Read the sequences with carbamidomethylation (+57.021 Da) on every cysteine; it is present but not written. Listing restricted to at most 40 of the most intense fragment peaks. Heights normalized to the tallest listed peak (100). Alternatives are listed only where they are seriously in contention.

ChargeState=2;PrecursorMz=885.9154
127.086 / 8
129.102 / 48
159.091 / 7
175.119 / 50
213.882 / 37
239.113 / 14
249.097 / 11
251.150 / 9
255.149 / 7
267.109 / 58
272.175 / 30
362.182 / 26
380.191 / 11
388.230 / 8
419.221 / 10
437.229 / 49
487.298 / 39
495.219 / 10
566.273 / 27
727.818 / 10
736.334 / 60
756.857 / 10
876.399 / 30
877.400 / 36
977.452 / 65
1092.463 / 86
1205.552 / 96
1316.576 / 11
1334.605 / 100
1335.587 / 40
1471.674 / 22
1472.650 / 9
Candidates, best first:
- WLHEIDTNCDVVNR (99%)
Formula: C75H115N23O25S; Calculated monoisotopic mass: 1769.8155 Da; Precursor mass error: +0.4 ppm; Intensity explained: 85%; Organism: Dreissena polymorpha; Measured neutral mass: 1769.816 Da; Residues whose order the peaks leave open: W1-L2, N8-D10, V12-N13
Annotation: 175.119 (y1+); 388.230 (y3+); 487.298 (y4+); 876.399 (y7+); 977.452 (y8+); 1092.463 (y9+); 1205.552 (y10+); 1334.605 (y11+); 1471.674 (y12+); 736.334 (y12++); 437.229 (b3+); 566.273 (b4+); 1316.576 (y11-H2O+); 727.818 (y12-NH3++); 419.221 (b3-H2O+); 272.175 (a2+); 877.400 (prec-NH3++); 239.113 (internal HE-CO); 249.097 (internal HE-H2O); 251.150 (internal LH); 267.109 (internal HE); 362.182 (internal LHE-H2O); 380.191 (internal LHE); 495.219 (internal HEID); 159.091 (W immonium)

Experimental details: The biological source of the sample is Dreissena polymorpha. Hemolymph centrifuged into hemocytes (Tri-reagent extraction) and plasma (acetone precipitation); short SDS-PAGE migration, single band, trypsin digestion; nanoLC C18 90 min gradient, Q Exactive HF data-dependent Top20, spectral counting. Protein digestion was performed with trypsin. Recorded on Q Exactive HF.